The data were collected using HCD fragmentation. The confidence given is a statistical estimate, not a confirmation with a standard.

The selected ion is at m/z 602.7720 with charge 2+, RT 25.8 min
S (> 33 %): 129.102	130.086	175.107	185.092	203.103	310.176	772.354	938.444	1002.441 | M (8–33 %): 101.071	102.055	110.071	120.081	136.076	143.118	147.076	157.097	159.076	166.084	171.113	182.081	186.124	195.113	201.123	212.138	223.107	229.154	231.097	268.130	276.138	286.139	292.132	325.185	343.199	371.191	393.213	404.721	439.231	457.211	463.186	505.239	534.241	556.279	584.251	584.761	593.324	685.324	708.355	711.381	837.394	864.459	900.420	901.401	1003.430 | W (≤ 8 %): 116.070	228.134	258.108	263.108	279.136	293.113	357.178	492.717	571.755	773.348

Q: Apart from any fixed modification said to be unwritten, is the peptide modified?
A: Yes. Present: oxidation on M8.

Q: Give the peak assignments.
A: imm. E (102.055), imm. Y (136.076), a2 (175.107), y1 (182.081), b2-H2O (185.092), b2 (203.103), internal TE (231.097), internal M[Oxidation]K (276.138), b3-H2O (286.139), y2 (310.176), y3-CH4SO (393.213), y3 (457.211), internal SEVM[Oxidation] (463.186), y8-H2O^2 (492.717), y4 (556.279), y5 (685.324), y6-CH4SO (708.355), y6 (772.354), y7-CH4SO (837.394), y7 (901.401), y8-CH4SO (938.444), y8 (1002.441)

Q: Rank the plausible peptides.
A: TTTESEVM[Oxidation]KY
Reliability: 0.99

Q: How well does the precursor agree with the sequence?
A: Error -2.9 ppm vs. calculated m/z 602.7737.

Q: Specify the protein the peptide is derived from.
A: C-1-tetrahydrofolate synthase, cytoplasmic (MTHFD1, P11586), residues 75 to 84.

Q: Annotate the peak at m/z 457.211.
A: That peak, m/z 457.211, is y3: the last 3 residues (MKY), charge 1+.